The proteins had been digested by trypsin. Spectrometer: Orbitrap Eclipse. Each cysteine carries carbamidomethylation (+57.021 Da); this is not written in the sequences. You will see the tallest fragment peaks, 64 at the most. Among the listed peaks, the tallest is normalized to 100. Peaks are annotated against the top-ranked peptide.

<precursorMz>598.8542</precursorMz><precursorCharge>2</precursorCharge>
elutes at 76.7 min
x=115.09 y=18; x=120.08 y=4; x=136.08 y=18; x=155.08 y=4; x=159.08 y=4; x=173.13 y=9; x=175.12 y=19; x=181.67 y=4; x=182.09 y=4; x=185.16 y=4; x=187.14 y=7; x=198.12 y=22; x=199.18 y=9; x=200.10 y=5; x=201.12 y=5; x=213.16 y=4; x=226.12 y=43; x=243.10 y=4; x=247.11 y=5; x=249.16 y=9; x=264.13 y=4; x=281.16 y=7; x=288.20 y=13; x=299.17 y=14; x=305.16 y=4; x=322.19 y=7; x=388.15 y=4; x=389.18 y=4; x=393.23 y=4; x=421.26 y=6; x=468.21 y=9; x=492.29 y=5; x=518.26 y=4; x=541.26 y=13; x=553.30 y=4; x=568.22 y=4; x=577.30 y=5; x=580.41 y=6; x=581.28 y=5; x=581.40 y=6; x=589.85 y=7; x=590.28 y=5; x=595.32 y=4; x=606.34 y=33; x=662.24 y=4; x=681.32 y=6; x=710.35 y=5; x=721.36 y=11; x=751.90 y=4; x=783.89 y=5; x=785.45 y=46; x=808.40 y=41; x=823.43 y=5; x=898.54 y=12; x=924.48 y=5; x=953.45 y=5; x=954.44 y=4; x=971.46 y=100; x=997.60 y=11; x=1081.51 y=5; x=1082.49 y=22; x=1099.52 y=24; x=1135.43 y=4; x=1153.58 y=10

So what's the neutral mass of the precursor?
(m/z − 1.00728) × 2 = 1195.694 Da.

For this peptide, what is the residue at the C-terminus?
R = arginine.

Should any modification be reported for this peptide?
None to report.

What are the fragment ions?
y7+ (785.45), y1+ (175.12), b3+ (299.17), y2+ (288.20), y8+ (898.54), y9+ (997.60), parent-H2O++ (589.85), b3-H2O+ (281.16), b2+ (200.10), b2-H2O+ (182.09), y7++ (393.23)

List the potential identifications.
QAVLPTGEIIR
Confidence in the match: high, 99%

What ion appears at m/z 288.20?
The m/z 288.20 peak is y2+, meaning the last 2 residues (IR), charge 1+.

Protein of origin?
Uncharacterized FAD-linked oxidoreductase Rv2280 (Rv2280, P9WIT1), residues 166 to 176.

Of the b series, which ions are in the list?
b2 and b3.